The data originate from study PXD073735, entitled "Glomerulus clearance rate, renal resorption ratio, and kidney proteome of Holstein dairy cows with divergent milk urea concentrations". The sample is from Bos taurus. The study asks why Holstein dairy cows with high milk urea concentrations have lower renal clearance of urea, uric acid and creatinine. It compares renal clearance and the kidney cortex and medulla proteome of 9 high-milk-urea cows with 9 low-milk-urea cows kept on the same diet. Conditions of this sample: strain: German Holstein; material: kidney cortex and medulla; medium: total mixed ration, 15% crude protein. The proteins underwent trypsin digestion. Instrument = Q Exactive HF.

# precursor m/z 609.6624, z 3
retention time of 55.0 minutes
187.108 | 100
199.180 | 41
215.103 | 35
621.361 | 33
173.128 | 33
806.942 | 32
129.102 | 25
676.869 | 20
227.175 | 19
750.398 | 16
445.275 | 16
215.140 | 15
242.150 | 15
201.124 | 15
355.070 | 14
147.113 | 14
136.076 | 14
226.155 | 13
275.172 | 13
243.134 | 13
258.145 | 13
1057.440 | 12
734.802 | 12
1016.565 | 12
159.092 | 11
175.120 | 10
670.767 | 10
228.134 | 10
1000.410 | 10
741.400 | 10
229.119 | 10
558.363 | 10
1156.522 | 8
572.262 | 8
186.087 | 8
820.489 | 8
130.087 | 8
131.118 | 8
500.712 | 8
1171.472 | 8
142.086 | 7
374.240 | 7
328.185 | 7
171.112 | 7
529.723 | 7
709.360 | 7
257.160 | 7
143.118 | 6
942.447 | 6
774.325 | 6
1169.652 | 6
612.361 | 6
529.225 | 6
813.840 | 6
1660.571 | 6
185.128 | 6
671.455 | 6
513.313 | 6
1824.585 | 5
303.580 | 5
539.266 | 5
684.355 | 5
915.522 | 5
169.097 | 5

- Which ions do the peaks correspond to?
  129.102 -> y1-H2O, 130.087 -> y1-NH3, 143.118 -> AV-CO internal, 147.113 -> y1, 171.112 -> AV internal, 185.128 -> IA internal, 187.108 -> a2, 199.180 -> II-CO internal, 201.124 -> DI-CO internal, 215.103 -> b2, 215.140 -> LQ[Deamidated]-CO internal, 226.155 -> PK internal, 227.175 -> II internal, 228.134 -> VQ internal, 229.119 -> DI internal, 243.134 -> LQ[Deamidated] internal, 257.160 -> y2-H2O, 258.145 -> y2-NH3, 275.172 -> y2, 328.185 -> b3, 374.240 -> y3, 445.275 -> y4, 558.363 -> y5, 612.361 -> y11-H2O²⁺, 621.361 -> y11²⁺, 671.455 -> y6, 676.869 -> y12-H2O²⁺, 684.355 -> PKTEDI internal, 741.400 -> y13-H2O²⁺, 750.398 -> y13²⁺, 806.942 -> y14²⁺, 915.522 -> y8, 1016.565 -> y9, 1156.522 -> b10

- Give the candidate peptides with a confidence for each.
  DVLQ[Deamidated]EPKTEDIIAVQK
Match confidence: 98%
Also possible: n/a

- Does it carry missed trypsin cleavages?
  Yes: after K7 (1 in all).

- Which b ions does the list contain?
  b2, b3 and b10.

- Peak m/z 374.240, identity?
  The m/z 374.240 peak is y3, meaning the last 3 residues (VQK), charge 1+.